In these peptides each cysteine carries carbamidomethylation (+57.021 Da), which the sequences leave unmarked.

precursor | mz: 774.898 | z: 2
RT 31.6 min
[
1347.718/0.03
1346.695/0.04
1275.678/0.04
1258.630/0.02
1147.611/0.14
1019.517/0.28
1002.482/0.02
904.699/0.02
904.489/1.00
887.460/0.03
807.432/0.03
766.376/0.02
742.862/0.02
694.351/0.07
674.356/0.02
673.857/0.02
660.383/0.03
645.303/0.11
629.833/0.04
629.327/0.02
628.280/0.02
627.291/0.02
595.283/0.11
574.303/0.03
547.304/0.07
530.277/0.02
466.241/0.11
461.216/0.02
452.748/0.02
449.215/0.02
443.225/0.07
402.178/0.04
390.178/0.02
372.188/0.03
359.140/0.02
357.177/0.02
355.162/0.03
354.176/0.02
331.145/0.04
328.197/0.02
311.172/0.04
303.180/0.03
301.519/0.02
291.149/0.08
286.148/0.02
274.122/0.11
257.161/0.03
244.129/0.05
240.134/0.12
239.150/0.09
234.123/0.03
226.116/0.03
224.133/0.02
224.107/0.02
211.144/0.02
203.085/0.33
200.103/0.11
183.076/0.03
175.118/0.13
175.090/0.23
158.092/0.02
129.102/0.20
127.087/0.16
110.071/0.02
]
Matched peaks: 904.489 (y7) | 203.085 (b2) | 1019.517 (y8) | 175.090 (a2) | 1147.611 (y9) | 175.118 (y1) | 274.122 (b3) | 595.283 (y4) | 466.241 (y3) | 645.303 (b6) | 200.103 (internal AQ) | 694.351 (y5) | 443.225 (internal AQKD) | 244.129 (internal KD) | 1275.678 (y10) | 1346.695 (y11) | 331.145 (internal MAQ) | 402.178 (b4) | 303.180 (y2) | 574.303 (y9++) | 887.460 (y7-NH3) | 372.188 (internal QKD) | 257.161 (internal QK) | 807.432 (y6) | 627.291 (b6-H2O) | 628.280 (b6-NH3) | 674.356 (y11++ isotope) | 629.327 (y10-H2O++) | 328.197 (internal AQK) | 530.277 (b5) | 1002.482 (y8-NH3) | 158.092 (y1-NH3) | 286.148 (y2-NH3) | 766.376 (p-NH3++) | 673.857 (y11++) | 211.144 (internal PL) | 452.748 (y7++) | 449.215 (y3-NH3)
Possible peptides:
1) AMAQKDPLVEYQR, high
PTMs: none
Molecular formula: C67H109N19O21S
Theoretical neutral mass: 1547.7766 Da
Share of listed intensity explained: 74%
Backbone bonds with an ion: 11 of 12
Protein: Protein translocase subunit SecA (secA, A0ABY6I8V9)
Position in protein: 802-814
Observed mass: 1547.781 Da
Residues whose order the peaks leave open: A1-M2

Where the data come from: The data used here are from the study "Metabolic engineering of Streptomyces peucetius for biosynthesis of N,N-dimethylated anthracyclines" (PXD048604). The sample originates from Streptomyces peucetius subsp. caesius. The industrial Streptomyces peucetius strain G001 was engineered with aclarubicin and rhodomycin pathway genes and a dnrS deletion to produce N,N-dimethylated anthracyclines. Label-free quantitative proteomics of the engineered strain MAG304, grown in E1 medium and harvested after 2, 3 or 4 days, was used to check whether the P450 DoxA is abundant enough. Protease used: trypsin. Instrument and fragmentation method: Q Exactive HF, HCD.